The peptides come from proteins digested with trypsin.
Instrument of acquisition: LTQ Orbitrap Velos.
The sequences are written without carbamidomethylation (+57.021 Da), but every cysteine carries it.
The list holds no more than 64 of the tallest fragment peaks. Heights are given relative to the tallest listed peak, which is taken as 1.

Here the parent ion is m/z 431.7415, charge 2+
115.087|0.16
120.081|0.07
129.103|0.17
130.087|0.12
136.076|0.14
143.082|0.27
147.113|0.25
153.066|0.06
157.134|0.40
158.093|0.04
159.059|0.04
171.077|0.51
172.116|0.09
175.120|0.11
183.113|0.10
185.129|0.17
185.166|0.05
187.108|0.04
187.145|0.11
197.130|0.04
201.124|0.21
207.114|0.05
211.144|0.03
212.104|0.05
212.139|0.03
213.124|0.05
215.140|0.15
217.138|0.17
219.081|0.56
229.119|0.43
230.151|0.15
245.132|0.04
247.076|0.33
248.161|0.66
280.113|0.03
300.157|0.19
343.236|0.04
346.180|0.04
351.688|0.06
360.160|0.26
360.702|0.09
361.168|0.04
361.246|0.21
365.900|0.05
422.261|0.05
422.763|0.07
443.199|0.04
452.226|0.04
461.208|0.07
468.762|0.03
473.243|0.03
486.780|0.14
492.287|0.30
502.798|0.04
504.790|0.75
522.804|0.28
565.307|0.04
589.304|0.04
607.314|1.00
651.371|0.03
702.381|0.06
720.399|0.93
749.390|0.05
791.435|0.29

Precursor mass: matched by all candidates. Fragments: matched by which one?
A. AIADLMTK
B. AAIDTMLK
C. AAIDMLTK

AAIDMLTK, choice C. Matching b and y ions: 6 for A, 7 for B and 9 for C.

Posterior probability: 0.99
Fragment ions: y_1 +K at 147.11, y_2 +T at 248.16, y_3 +L at 361.25, y_4 +M at 492.29, y_5 +D at 607.31, y_6 +I at 720.40, y_6++ at 360.70, y_7 +A at 791.44, b_2 +AA at 143.08, y_1-H2O at 129.10, y_1-NH3 at 130.09, y_2-H2O at 230.15, y_3-H2O at 343.24, y_5-H2O at 589.30, y_6-H2O at 702.38, a_2 at 115.09, AI-CO internal at 157.13, AI internal at 185.13, LT-CO internal at 187.15, LT-H2O internal at 197.13, ID-CO internal at 201.12, LT internal at 215.14, ML-CO internal at 217.14, DM-CO internal at 219.08, ID internal at 229.12, ML internal at 245.13, DM internal at 247.08, AID internal at 300.16, MLT internal at 346.18, IDM internal at 360.16, DMLT internal at 461.21, IDML internal at 473.24